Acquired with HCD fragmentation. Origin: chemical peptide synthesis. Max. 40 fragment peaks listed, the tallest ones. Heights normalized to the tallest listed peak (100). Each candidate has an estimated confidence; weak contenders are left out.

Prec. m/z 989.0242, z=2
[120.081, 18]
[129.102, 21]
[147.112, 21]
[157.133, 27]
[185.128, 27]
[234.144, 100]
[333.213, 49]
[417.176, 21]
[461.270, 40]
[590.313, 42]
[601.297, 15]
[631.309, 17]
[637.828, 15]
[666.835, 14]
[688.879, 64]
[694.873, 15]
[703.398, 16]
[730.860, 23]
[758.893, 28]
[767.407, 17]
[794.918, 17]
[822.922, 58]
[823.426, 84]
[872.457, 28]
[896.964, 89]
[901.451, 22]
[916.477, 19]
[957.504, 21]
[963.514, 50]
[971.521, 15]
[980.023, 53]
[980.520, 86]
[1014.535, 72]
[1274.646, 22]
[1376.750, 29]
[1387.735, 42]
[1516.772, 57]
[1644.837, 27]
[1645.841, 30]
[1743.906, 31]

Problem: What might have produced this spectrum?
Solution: AIFGPDGSRIPYIEQVSK
Confidence in the match: 99%

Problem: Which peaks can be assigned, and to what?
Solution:
120.081 imm F
129.102 y1-H2O
147.112 y1
157.133 a2
185.128 b2
234.144 y2
333.213 y3
417.176 internal-FGPD
461.270 y4
590.313 y5
601.297 b6
631.309 internal-PYIEQ
637.828 b12^2
688.879 y12^2
703.398 y6
758.893 b14^2
794.918 y14^2
822.922 b15^2
823.426 y15^2
872.457 b16^2
896.964 y16^2
901.451 b9
963.514 y8
980.023 p-H2O^2
980.520 p-H2O^2 M+1
1014.535 b10
1274.646 b12
1376.750 y12
1387.735 b13
1516.772 b14
1644.837 b15
1645.841 y15
1743.906 b16

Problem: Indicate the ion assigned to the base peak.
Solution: m/z 234.144: y2, the last 2 residues (SK), charge 1+.